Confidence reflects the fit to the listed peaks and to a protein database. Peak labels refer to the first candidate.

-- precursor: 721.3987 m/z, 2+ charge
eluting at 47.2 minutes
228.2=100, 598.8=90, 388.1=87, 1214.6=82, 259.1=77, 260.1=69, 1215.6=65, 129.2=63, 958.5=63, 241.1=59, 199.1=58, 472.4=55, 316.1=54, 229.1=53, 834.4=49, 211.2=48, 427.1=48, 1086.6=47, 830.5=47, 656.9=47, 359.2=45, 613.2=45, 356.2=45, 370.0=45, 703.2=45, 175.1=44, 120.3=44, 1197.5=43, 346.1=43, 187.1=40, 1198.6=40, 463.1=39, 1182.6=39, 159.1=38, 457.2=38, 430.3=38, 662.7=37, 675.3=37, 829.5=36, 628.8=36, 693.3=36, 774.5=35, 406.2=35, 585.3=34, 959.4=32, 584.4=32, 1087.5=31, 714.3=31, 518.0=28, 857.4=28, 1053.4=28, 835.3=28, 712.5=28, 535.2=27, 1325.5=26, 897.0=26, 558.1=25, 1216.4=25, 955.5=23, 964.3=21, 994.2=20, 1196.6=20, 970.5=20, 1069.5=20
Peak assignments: 359.2 [y3 +VLK], 472.4 [y4 +I], 585.3 [y5 +I], 714.3 [y6 +E], 829.5 [y7 +D], 958.5 [y8 +E], 1086.6 [y9 +Q], 1214.6 [y10 +Q], 228.2 [b2 +VQ], 356.2 [b3 +Q], 613.2 [b5 +QE], 857.4 [b7 +DE], 970.5 [b8 +I], 1182.6 [b10 +IV], 1069.5 [y9-NH3], 1196.6 [y10-H2O], 535.2 [y9-H2O^2 or y9-NH3^2], 712.5 [p-H2O^2], 959.4 [y8 iso1], 1087.5 [y9 iso1], 1215.6 [y10 iso1]
Match: VQQQEDEIIVLK - 99%
Mods: none
Precursor mass error: +0.3 ppm
Cleavages seen: 9 of 11
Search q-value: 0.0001
Observed mass: 1440.783 Da
Residues the ladder does not order: V1-Q2, L11-K12

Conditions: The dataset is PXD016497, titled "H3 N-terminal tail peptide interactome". The sample under study is from Xenopus laevis. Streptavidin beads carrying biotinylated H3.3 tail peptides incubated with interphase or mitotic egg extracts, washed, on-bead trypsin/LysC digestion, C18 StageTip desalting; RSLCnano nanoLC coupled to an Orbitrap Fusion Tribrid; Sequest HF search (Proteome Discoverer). Peptides were produced with trypsin as the protease. Fragmentation method: HCD. Fragment m/z values are accurate only to about 0.5.